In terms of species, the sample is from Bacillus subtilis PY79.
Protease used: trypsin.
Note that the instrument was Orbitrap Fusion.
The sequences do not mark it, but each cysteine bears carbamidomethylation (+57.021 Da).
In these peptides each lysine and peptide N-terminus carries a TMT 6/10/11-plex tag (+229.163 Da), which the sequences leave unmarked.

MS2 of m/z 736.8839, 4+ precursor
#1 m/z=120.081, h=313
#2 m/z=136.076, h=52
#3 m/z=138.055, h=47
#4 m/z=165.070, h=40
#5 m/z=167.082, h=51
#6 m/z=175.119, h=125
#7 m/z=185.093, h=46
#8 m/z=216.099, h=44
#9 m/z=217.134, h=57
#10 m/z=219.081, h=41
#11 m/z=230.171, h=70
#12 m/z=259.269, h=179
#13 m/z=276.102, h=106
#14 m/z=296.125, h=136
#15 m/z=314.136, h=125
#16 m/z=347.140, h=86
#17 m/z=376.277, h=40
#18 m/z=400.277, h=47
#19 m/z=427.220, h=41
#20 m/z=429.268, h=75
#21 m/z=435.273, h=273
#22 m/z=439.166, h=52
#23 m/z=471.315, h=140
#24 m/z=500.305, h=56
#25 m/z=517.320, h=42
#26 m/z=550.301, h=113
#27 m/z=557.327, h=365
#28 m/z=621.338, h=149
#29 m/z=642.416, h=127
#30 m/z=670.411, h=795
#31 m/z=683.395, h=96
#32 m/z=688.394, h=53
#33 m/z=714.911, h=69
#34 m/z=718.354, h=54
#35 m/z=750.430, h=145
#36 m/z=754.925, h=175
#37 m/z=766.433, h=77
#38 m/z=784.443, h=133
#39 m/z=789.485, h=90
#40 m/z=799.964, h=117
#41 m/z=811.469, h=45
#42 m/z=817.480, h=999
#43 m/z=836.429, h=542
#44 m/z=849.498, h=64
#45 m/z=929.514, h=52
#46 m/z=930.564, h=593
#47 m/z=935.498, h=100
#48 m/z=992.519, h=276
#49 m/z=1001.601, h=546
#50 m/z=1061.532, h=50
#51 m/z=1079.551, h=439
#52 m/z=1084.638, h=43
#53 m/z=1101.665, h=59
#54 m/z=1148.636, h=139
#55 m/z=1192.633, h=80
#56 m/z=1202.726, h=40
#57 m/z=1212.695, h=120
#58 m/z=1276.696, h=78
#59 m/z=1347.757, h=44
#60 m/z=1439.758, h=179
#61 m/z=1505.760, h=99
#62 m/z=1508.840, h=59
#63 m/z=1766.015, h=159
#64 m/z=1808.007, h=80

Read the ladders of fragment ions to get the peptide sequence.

The precursor m/z of 736.8839 at charge 4+ translates to a neutral mass of 2943.506 Da.

Stepping through the y ions from the C-terminus, beginning from water plus a proton (19.018):
y1 175.119: +156.101 = R
y3 435.273: +260.154 = a gap that fits F + L/I (order open)
y4 550.301: +115.028 = D
y5 621.338: +71.037 = A
y7 836.429: +215.091 = a gap that fits N + T, or Q + S (order open)
y8 935.498: +99.069 = V
y9 992.519: +57.021 = G
y10 1079.551: +87.032 = S
y11 1192.633: +113.082 = L/I
y(n) 1505.760: +313.127 = residues left unassigned
What is left from the last y ion to MH+: 1438.75 = residues left unassigned

From the N-terminus, the b series, with one proton (1.007) as its origin:
b2 429.268: +428.261 = a gap that fits A + Q, after taking off the terminal +229.16 (order open)
b3 500.305: +71.037 = A
b4 557.327: +57.022 = G
b5 670.411: +113.084 = L/I
b6 817.480: +147.069 = F
b7 930.564: +113.084 = L/I
b8 1001.601: +71.037 = A
b9 1148.636: +147.035 = M(+15.99)
b10 1276.696: +128.060 = Q
b11 1439.758: +163.062 = Y

Reading, N- to C-terminus: (428.261 Da)AGLFLAM(ox)QY(313.127 Da)LSGV(215.091 Da)AD(260.154 Da)R (unresolved stretches are given as masses). L is written for L/I.

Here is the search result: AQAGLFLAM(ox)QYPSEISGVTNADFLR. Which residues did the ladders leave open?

The gap of 428.261 is (tmt)-AQ, calculated 428.259.
The gap of 313.127 is PSE, calculated 313.127.
The gap of 215.091 is TN, calculated 215.091.
The gap of 260.154 is FL, calculated 260.152.
Calculated mass 2943.500 Da; observed 2943.506 Da.

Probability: 99%
Assigned peaks:
175.119: y1
435.273: y3
550.301: y4
621.338: y5
836.429: y7
935.498: y8
992.519: y9
1079.551: y10
1192.633: y11
1505.760: y14
429.268: b2
500.305: b3
557.327: b4
670.411: b5
817.480: b6
930.564: b7
1001.601: b8
1148.636: b9
1276.696: b10
1439.758: b11
718.354: y6-NH3
1061.532: y10-H2O
1084.638: b9-CH4SO
1212.695: b10-CH4SO
642.416: a5
789.485: a6
167.082: internal PS-H2O
185.093: internal PS
216.099: internal TN
219.081: internal AM(ox)
276.102: internal M(ox)Q
296.125: internal PSE-H2O
314.136: internal PSE
347.140: internal AM(ox)Q
427.220: internal PSEI
439.166: internal M(ox)QY
120.081: F immonium
136.076: Y immonium
230.171: whole tag
Probable co-eluting peptide: VAAPDTVFPFSQAESVWLPNHKDVLETAR [z=5] - b2 400.277, b3 471.315, b5 683.395, b6 784.443, y11 1508.840, y13 1808.007